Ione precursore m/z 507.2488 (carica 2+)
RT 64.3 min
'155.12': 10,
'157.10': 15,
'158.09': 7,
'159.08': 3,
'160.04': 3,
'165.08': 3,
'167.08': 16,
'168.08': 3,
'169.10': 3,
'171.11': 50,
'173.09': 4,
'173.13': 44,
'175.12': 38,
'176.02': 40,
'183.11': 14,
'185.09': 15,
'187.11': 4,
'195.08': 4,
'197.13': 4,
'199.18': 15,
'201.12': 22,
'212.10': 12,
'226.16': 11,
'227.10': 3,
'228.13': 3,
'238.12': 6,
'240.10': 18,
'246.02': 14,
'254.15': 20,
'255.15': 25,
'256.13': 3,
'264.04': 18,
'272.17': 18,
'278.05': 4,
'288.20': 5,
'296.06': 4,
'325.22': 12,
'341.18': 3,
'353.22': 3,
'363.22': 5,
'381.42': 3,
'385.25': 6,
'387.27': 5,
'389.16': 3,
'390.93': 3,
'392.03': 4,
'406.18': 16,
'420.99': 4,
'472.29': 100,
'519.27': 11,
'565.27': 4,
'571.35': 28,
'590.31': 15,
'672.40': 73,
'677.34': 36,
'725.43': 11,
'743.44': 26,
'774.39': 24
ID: (-17.03)-QQPSALC(+57.02)AR
Confidence: high
Modified residues: cyclisation to pyroglutamate on the N-terminus and carbamidomethylation on C7
Elemental formula: C41H68N14O14S
Monoisotopic mass: 1012.4760 Da
Mass error: +6.9 ppm
Explained intensity: 22%
Bond coverage: 6 of 8
Observed mass: 1012.483 Da
Marked peaks: [(175.12, "y1"), (677.34, "y6"), (774.39, "y7"), (240.10, "b2"), (406.18, "y3"), (590.31, "y5"), (212.10, "a2"), (519.27, "y4"), (158.09, "y1-NH3"), (238.12, "int(PSA-H2O)"), (256.13, "int(PSA)"), (389.16, "y3-NH3")]

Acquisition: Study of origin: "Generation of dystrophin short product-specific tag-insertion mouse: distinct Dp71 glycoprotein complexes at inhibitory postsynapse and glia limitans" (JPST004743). Sample species: Mus musculus. Proteins were digested with trypsin. Instrument used: Q Exactive. Fragmentation used: HCD.